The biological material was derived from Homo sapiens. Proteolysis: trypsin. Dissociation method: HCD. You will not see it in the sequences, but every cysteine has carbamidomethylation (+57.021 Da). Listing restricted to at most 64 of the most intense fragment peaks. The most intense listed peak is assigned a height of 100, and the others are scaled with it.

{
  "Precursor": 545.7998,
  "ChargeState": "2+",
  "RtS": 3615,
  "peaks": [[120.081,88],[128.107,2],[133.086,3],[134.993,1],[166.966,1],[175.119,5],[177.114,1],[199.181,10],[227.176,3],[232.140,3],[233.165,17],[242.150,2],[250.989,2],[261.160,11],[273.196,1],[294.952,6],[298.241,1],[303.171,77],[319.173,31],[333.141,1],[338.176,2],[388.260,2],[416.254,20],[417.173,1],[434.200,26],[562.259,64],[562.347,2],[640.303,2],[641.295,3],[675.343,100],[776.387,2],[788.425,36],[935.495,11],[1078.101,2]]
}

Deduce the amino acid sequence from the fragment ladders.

The precursor is at m/z 545.7998, its charge is 2+, and its neutral mass is 1089.585 Da.

y fragments, read from the C-terminus, starting with one water and one proton (19.018):
y1 175.119: +156.101 = R
y2 232.140: +57.021 = G
y3 319.173: +87.033 = S
y4 434.200: +115.027 = D
y5 562.259: +128.059 = Q
y6 675.343: +113.084 = L/I
y7 788.425: +113.082 = L/I
y8 935.495: +147.070 = F
From the final y ion to the whole peptide (MH+): 155.10 = L/I with the terminal +42.01

b series read N-terminus first; origin at a proton (1.007):
b? 303.171: +302.164 = an open gap
b? 416.254: +113.083 = L/I

For the matched peptide, [Acetyl]-LFLLQDSGR, the calculated mass is 1089.582 Da. The mass differences alone cannot distinguish L from I.

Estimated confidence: almost certain, 99%
Peak annotations: {"120.081": "immonium F", "128.107": "a1", "175.119": "y1", "199.181": "internal LL-28", "227.176": "internal LL", "232.140": "y2", "233.165": "internal FL-28", "242.150": "internal LQ", "261.160": "internal FL", "303.171": "b2", "319.173": "y3", "338.176": "y6^2+", "388.260": "a3", "416.254": "b3", "417.173": "y4-17", "434.200": "y4", "562.259": "y5", "675.343": "y6", "788.425": "y7", "935.495": "y8"}